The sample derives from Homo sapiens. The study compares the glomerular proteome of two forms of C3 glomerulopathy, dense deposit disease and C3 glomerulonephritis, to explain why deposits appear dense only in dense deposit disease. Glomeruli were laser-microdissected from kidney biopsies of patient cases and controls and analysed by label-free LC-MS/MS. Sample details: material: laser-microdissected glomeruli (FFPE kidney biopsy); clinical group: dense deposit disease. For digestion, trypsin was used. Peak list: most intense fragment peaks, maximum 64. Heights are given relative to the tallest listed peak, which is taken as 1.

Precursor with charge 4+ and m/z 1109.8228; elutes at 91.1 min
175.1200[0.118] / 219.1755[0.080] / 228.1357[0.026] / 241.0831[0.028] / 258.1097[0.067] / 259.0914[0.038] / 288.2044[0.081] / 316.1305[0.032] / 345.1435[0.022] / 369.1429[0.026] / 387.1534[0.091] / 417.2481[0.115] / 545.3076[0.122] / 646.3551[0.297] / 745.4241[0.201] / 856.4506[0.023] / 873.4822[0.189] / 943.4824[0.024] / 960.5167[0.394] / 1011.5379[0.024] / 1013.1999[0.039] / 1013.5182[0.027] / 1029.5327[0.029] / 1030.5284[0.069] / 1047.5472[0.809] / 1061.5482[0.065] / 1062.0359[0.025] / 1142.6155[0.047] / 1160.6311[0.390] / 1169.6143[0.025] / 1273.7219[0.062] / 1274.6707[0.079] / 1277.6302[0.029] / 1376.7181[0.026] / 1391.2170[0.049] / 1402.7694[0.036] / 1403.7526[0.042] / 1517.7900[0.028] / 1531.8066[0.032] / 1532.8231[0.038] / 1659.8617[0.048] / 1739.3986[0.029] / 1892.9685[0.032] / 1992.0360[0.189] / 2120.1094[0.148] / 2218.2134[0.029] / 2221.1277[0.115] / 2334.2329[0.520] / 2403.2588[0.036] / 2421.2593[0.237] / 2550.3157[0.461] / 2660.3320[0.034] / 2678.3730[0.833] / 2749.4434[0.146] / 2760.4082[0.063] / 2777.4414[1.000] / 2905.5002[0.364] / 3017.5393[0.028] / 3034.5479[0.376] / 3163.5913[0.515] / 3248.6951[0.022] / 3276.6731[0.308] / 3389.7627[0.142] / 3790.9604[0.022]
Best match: WELALGRFWDYLRWVQTLSEQVQEELLSSQVTQELR
Probability: 99%
Also possible: -
Molecular formula: C202H307N53O60 | Monoisotopic mass: 4435.2601 Da | Precursor mass error: +0.5 ppm | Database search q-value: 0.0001 | Taxon: Homo sapiens
Annotated peaks: [(175.1200, "y(1)"), (228.1357, "internal-VQ"), (258.1097, "internal-EQ"), (288.2044, "y(2)"), (316.1305, "b(2)"), (345.1435, "internal-SEQ"), (369.1429, "internal-QEE-H2O"), (387.1534, "internal-QEE"), (417.2481, "y(3)"), (545.3076, "y(4)"), (646.3551, "y(5)"), (745.4241, "y(6)"), (856.4506, "y(7)-NH3"), (873.4822, "y(7)"), (943.4824, "y(8)-NH3"), (960.5167, "y(8)"), (1029.5327, "y(9)-H2O"), (1030.5284, "y(9)-NH3"), (1047.5472, "y(9)"), (1142.6155, "y(10)-H2O"), (1160.6311, "y(10)"), (1273.7219, "y(11)"), (1402.7694, "y(12)"), (1517.7900, "b(24)²⁺"), (1531.8066, "y(13)"), (1532.8231, "y(13)+i"), (1659.8617, "y(14)"), (1892.9685, "b(14)"), (1992.0360, "b(15)"), (2120.1094, "b(16)"), (2221.1277, "b(17)"), (2334.2329, "b(18)"), (2403.2588, "b(19)-H2O"), (2421.2593, "b(19)"), (2550.3157, "b(20)"), (2660.3320, "b(21)-H2O"), (2678.3730, "b(21)"), (2749.4434, "a(22)"), (2760.4082, "b(22)-NH3"), (2777.4414, "b(22)"), (2905.5002, "b(23)"), (3017.5393, "b(24)-NH3"), (3034.5479, "b(24)"), (3163.5913, "b(25)"), (3276.6731, "b(26)"), (3389.7627, "b(27)"), (3790.9604, "b(31)")]